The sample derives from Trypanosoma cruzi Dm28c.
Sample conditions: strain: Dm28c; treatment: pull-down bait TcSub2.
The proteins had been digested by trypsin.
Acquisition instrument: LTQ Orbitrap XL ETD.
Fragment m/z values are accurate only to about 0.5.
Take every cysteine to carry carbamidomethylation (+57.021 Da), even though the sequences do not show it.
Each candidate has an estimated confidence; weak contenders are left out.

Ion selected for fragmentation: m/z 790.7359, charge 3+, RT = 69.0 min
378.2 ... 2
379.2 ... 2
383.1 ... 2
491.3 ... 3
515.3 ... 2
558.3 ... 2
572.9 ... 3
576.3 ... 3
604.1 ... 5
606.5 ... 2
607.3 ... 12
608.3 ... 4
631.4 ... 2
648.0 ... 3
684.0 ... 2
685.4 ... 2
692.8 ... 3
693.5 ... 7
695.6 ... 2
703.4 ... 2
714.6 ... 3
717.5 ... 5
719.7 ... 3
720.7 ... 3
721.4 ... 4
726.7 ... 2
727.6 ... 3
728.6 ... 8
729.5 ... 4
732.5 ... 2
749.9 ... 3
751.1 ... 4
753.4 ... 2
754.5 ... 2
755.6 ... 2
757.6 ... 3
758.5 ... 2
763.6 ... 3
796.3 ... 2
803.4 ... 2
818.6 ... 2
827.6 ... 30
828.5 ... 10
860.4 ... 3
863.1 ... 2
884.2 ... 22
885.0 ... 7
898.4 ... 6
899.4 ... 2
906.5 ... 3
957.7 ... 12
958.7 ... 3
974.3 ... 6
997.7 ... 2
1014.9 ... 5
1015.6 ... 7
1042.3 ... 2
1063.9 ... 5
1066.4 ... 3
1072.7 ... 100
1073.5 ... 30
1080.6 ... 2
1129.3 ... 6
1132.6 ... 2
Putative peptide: LIDDFIVVAEEEVGNTSGVAHR
How sure: 0.99
Mods: none; Elemental formula: C103H164N28O36; Calculated monoisotopic mass: 2369.1863 Da; Precursor mass error: -0.2 ppm; Cleavages seen: 7 of 21; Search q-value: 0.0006; Measured neutral mass: 2369.186 Da; Order taken from the database: A9-V13, G14-V19, A20-R22
Annotation: y3 383.1, b5 604.1, y14++ 728.6, y16++ 827.6, y17++ 884.2, y9 898.4, y9 13C 899.4, y18++ 957.7, y20++ 1072.7